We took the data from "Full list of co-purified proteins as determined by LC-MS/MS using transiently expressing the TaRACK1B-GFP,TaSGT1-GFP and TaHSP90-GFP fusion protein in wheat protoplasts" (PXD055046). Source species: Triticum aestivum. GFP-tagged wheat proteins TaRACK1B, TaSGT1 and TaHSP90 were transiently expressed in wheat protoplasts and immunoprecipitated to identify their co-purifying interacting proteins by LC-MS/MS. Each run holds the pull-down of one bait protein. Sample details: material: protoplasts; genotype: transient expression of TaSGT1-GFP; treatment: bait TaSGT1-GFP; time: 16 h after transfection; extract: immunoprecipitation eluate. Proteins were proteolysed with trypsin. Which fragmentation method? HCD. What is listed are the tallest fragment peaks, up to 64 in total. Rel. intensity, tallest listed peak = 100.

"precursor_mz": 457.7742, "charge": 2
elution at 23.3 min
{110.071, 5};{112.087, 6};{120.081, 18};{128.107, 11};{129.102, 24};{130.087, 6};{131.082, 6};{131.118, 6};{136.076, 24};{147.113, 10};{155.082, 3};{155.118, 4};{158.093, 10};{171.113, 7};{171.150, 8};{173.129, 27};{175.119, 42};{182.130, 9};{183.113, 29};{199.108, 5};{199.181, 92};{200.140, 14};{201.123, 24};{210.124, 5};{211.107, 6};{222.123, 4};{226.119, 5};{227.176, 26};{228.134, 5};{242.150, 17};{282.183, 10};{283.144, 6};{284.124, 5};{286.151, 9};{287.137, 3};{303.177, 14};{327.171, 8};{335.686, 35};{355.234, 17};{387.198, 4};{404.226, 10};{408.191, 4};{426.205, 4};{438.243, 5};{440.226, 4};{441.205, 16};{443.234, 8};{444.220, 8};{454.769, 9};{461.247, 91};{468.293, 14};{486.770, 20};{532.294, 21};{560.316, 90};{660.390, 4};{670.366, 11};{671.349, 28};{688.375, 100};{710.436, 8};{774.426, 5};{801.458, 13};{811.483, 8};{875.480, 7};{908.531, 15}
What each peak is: 175.119 (y1), 303.177 (y3), 404.226 (y4), 461.247 (y5), 560.316 (y6), 688.375 (y7), 801.458 (y8), 227.176 (b2), 355.234 (b3), 158.093 (y1-NH3), 286.151 (y3-NH3), 387.198 (y4-NH3), 443.234 (y5-H2O), 444.220 (y5-NH3), 222.123 (y5-H2O++), 670.366 (y7-H2O), 671.349 (y7-NH3), 335.686 (y7-H2O++), 199.181 (a2), 200.140 (internal-QV-CO), 228.134 (internal-QV), 242.150 (internal-LQ), 287.137 (internal-GTGA), 112.087 (imm(R-NH3))
Candidates:
* LLQVGTGAR: 99%
Formula: C39H71N13O12
Cleavages seen: 7 of 8